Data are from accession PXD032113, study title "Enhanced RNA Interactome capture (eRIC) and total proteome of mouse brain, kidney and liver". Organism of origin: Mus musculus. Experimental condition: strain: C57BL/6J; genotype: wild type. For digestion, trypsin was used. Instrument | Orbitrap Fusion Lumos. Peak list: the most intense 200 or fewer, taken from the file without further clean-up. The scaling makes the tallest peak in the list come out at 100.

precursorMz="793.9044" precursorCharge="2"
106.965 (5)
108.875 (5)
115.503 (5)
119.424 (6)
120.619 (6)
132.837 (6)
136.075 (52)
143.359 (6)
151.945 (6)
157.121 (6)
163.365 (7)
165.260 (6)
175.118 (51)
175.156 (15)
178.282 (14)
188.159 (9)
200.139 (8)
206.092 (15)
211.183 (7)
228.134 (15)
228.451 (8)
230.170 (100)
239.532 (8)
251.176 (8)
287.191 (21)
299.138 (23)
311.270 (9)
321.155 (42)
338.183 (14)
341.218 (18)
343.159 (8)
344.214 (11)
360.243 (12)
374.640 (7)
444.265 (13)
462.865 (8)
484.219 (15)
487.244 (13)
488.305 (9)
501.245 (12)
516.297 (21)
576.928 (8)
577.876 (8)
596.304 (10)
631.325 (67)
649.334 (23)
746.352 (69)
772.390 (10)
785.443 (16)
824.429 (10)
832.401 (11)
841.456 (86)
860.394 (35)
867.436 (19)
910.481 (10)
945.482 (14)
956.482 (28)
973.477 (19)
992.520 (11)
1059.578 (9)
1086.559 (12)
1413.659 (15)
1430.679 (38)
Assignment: [TMT6plex]-GTQDN[Deamidated]NLLYYR, probability 99%
Molecular formula: C67[13C]4H108N17[15N]O23
Calculated mass: 1585.7939 Da
Backbone bonds with an ion: 9 of 10
Residues whose order the peaks leave open: T2-Q3
Fragment assignments:
mz,ion
136.08,immonium Y
175.12,y1+
200.14,int NL-CO
228.13,int NL
230.17,whole tag
287.19,b1+
321.16,y2-NH3+
338.18,y2+
341.22,int NLL
343.16,int N[Deamidated]NL
360.24,a2+
484.22,y3-NH3+
488.31,a3+
501.25,y3+
516.30,b3+
631.33,b4+
746.35,b5+
824.43,y6-NH3+
832.40,a6+
841.46,y6+
860.39,b6+
945.48,a7+
956.48,y7+
973.48,b7+
1086.56,b8+